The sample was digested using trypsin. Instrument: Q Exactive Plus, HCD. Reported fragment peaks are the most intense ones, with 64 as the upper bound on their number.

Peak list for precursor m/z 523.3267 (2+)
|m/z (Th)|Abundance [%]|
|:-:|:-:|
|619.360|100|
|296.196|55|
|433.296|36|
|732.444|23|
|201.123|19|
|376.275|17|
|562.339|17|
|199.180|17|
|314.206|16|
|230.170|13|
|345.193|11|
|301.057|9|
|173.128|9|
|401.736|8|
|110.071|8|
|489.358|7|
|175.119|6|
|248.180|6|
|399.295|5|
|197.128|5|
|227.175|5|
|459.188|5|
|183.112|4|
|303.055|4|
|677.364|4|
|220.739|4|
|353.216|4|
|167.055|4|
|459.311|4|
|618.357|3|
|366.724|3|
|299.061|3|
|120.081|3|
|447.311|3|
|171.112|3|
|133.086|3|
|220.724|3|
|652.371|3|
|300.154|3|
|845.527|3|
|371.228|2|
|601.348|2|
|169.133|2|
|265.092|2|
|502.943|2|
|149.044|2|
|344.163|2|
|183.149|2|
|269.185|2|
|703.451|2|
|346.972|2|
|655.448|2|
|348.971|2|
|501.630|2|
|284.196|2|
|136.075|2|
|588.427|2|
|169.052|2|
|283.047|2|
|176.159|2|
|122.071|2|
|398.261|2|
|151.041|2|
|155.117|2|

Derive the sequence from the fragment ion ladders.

The precursor at m/z 523.3267, charge 2+, has a neutral mass of 1044.639 Da.

y series, C-terminal end first, starting from the mass of water plus a proton (19.018):
y1 376.275: +357.257 = K(+229.16)
y2 433.296: +57.021 = G
y3 562.339: +129.043 = E
y4 619.360: +57.021 = G
y5 732.444: +113.084 = L/I
y6 845.527: +113.083 = L/I
MH+ minus the last y ion: 200.12 = tentatively L/I + S, or T + V, order unknown

The b ladder begins at 1.007 (a proton) and is read from the N-terminus:
b2 201.123: +200.116 = tentatively L/I + S, or T + V, order unknown
b3 314.206: +113.083 = L/I

Putting the steps together: (200.116 Da)LLGEGK[+229.1629]. This is not a full sequence. L stands for leucine or isoleucine, which have the same mass.

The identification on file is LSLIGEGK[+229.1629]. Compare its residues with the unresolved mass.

Gap 200.116 -> LS (200.116)
The peptide's calculated mass is 1044.638 Da.

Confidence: 99%
Assignments: 376.28 y1; 433.30 y2; 562.34 y3; 619.36 y4; 732.44 y5; 366.72 y5²⁺; 845.53 y6; 201.12 b2; 314.21 b3; 601.35 y4-H2O; 183.11 b2-H2O; 296.20 b3-H2O; 652.37 b7-H2O; 173.13 a2; 171.11 int(IG); 199.18 int(LI-CO); 227.18 int(LI); 284.20 int(LIG); 300.15 int(IGE); 371.23 int(SLIG); 230.17 whole tag